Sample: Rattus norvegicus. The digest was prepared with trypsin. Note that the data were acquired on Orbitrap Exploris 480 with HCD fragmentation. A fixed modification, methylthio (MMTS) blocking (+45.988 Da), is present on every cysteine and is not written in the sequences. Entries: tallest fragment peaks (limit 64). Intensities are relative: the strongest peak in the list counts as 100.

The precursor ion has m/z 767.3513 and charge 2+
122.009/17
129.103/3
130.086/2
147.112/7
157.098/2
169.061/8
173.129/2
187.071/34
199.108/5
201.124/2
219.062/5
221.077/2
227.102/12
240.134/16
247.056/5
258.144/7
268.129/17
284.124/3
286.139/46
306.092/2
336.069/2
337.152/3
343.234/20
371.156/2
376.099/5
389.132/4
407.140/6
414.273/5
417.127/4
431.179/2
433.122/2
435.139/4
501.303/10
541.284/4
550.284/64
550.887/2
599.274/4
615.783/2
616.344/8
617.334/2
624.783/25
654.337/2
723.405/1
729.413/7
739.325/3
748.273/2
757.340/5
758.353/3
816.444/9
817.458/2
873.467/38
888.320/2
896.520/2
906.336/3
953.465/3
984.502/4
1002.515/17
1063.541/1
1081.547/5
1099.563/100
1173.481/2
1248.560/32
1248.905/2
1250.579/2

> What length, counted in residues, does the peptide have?
Peptide length = 15 residues.

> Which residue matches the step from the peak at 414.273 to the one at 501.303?
The gap comes to 87.030. The residue that fits is serine (S), residue mass 87.032.

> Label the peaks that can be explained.
147.112: y1, 343.234: y3, 414.273: y4, 501.303: y5, 729.413: y7, 816.444: y8, 873.467: y9, 1002.515: y10, 1099.563: y11, 550.284: y11²⁺, 1248.560: y12, 624.783: y12²⁺, 187.071: b2, 286.139: b3, 435.139: b4, 129.103: y1-H2O, 130.086: y1-NH3, 984.502: y10-H2O, 1081.547: y11-H2O, 541.284: y11-H2O²⁺, 615.783: y12-H2O²⁺, 169.061: b2-H2O, 268.129: b3-H2O, 417.127: b4-H2O, 258.144: a3, 407.140: a4, 157.098: internal GV, 173.129: internal SI-CO, 199.108: internal PE-CO, 201.124: internal SI, 219.062: internal CP-CO, 227.102: internal PE, 247.056: internal CP, 284.124: internal PEG, 306.092: internal GVC, 371.156: internal PEGS, 376.099: internal CPE, 433.122: internal CPEG

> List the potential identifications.
* EGVCPEGSIDSAPVK (confidence 99%)

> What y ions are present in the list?
y1, y3, y4, y5, y7, y8, y9, y10, y11 and y12.

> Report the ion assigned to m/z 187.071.
The peak at m/z 187.071 is the ion b2, which here means the first 2 residues (EG), charge 1+.